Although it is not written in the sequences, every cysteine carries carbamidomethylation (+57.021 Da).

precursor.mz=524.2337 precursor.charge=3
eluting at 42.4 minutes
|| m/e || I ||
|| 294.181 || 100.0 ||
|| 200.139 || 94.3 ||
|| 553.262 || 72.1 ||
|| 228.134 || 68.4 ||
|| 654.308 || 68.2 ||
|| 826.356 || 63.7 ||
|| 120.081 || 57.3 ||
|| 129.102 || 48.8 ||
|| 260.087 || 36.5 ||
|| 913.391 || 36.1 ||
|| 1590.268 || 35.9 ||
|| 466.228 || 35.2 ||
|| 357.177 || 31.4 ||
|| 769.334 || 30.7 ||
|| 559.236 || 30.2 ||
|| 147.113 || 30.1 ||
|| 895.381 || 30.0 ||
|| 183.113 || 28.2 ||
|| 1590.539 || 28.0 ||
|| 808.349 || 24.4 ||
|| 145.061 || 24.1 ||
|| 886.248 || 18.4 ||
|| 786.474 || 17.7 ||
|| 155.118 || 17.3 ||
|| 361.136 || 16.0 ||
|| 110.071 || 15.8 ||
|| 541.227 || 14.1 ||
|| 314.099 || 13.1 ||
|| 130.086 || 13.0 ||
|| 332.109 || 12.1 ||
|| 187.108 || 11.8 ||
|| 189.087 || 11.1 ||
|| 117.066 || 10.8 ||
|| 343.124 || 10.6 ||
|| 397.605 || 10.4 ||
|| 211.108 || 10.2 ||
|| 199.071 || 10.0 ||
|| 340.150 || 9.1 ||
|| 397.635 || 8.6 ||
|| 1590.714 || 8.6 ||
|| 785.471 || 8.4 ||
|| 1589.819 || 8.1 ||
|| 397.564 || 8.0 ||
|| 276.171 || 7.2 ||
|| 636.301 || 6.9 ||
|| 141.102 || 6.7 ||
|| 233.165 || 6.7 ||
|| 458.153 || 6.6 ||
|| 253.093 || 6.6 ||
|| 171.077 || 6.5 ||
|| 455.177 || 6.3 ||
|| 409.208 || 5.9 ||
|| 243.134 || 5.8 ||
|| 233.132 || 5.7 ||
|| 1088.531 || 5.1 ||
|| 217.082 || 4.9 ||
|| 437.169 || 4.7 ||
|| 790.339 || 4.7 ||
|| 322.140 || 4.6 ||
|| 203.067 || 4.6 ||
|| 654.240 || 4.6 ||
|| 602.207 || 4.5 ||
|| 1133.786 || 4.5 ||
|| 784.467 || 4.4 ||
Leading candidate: NLESDVSGDTSGDFK
Confidence: confident
Molecular formula: C64H99N17O29; Theoretical neutral mass: 1569.6795 Da; Mass error: -0.1 ppm; Matched intensity: 78%; Cleavages seen: 12 of 14; Residues the ladder does not order: N1-L2, S4-D5
Marked peaks:
- int(SG-CO), 117.066
- imm. F, 120.081
- y1-H2O+, 129.102
- y1-NH3+, 130.086
- int(SG), 145.061
- y1+, 147.113
- int(TS-H2O), 171.077
- int(VS), 187.108
- int(TS), 189.087
- int(ES-H2O), 199.071
- a2+, 200.139
- int(SD), 203.067
- b2-NH3+, 211.108
- int(ES), 217.082
- b2+, 228.134
- int(LE), 243.134
- int(SGD), 260.087
- y2-H2O+, 276.171
- y2+, 294.181
- int(ESD-H2O), 314.099
- int(ESD), 332.109
- b3-NH3+, 340.150
- b3+, 357.177
- int(SGDT), 361.136
- y3+, 409.208
- y4+, 466.228
- b5-H2O+, 541.227
- y5+, 553.262
- b5+, 559.236
- y6-H2O+, 636.301
- y6+, 654.308
- y7+, 769.334
- y8-H2O+, 808.349
- y8+, 826.356
- y9-H2O+, 895.381
- y9+, 913.391

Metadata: The sample material stems from Schistosoma mansoni. The sample: material: esophageal fragment; time: adult, 45 days after mouse infection. Proteins were subjected to digestion with trypsin.